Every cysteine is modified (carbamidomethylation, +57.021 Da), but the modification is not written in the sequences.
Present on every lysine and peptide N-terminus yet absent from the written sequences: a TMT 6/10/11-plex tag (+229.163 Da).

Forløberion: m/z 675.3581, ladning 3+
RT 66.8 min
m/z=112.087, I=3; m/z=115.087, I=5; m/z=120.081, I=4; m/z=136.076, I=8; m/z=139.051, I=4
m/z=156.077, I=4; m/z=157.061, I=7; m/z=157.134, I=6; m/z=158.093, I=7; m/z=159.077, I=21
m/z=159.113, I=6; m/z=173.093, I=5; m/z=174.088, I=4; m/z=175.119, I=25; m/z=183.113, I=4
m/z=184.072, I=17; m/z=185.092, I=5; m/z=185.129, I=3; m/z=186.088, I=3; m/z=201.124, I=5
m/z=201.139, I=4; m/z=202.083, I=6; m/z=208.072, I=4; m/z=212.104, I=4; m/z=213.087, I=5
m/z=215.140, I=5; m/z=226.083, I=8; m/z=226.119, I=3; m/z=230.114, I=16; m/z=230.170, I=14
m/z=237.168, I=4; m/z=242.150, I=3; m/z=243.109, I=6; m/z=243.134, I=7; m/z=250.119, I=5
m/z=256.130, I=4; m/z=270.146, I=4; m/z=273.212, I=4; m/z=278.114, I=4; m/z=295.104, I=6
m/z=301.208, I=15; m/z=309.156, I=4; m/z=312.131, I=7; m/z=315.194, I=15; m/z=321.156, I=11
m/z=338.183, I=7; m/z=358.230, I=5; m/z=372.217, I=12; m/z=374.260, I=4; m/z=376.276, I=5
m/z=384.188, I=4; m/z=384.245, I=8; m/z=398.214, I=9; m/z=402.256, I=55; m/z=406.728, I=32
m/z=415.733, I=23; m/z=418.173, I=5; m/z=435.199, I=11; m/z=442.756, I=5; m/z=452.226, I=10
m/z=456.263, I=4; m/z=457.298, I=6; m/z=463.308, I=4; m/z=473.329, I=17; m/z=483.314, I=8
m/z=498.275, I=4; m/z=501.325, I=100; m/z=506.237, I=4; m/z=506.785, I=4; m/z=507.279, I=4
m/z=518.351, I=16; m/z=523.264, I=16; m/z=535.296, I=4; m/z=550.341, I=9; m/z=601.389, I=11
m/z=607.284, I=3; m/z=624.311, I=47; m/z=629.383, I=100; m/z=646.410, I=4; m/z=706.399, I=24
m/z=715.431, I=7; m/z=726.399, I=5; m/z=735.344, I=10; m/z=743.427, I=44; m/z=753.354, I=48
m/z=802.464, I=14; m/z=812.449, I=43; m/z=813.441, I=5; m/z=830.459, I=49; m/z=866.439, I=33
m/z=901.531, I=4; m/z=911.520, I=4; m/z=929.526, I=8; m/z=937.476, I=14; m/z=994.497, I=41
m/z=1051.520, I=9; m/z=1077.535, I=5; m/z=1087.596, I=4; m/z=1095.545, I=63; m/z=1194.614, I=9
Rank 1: ATVQNSVTGALETANYR (confidence 99%)
Formula: C83[13C]4H143N24[15N]O30
Theoretical neutral mass: 2023.0537 Da
Mass error: -0.6 ppm
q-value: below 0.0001
Species: Drosophila melanogaster
Neutral mass: 2023.052 Da
Residues the ladder does not order: none
Peak assignments: imm(R-NH3) at 112.087; imm(Y) at 136.076; internal AL-CO at 157.134; y1-NH3 at 158.093; internal TG at 159.077; internal TA at 173.093; internal NS-CO at 174.088; y1 at 175.119; internal TV-H2O at 183.113; internal NS-H2O at 184.072; internal AL at 185.129; internal AN at 186.088; internal TV at 201.124; internal NS at 202.083; internal TGA-H2O at 212.104; internal LE-CO at 215.140; internal TGA at 230.114; cleaved tag at 230.170; internal GAL at 242.150; internal QN at 243.109; internal LE at 243.134; internal NY-CO at 250.119; a1 at 273.212; internal NY at 278.114; b1 at 301.208; y2-NH3 at 321.156; y2 at 338.183; a2 at 374.260; b2-H2O at 384.245; b2 at 402.256; y3-NH3 at 435.199; y3 at 452.226; a3 at 473.329; b3-H2O at 483.314; b3 at 501.325; y4-NH3 at 506.237; y4 at 523.264; a4 at 601.389; y5-NH3 at 607.284; y5 at 624.311; b4 at 629.383; a5 at 715.431; b5-NH3 at 726.399; y6-H2O at 735.344; b5 at 743.427; y6 at 753.354; a6 at 802.464; b6-H2O at 812.449; b6 at 830.459; y7 at 866.439; a7 at 901.531; b7-H2O at 911.520; b7 at 929.526; y8 at 937.476; y9 at 994.497; y10-H2O at 1077.535; b9 at 1087.596; y10 at 1095.545; y11 at 1194.614

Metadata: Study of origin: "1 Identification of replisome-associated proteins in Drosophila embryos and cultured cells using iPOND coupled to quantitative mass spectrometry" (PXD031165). Sample from Drosophila melanogaster. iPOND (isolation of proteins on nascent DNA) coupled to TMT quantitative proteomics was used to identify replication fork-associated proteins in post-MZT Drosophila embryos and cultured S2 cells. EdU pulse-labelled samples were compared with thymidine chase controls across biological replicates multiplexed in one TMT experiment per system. Recorded for this sample: extract: iPOND streptavidin pull-down of EdU-labelled nascent chromatin; multiplexed conditions: EdU pulse and thymidine chase replicates. The proteins had been digested by trypsin. Precursors were fragmented using HCD.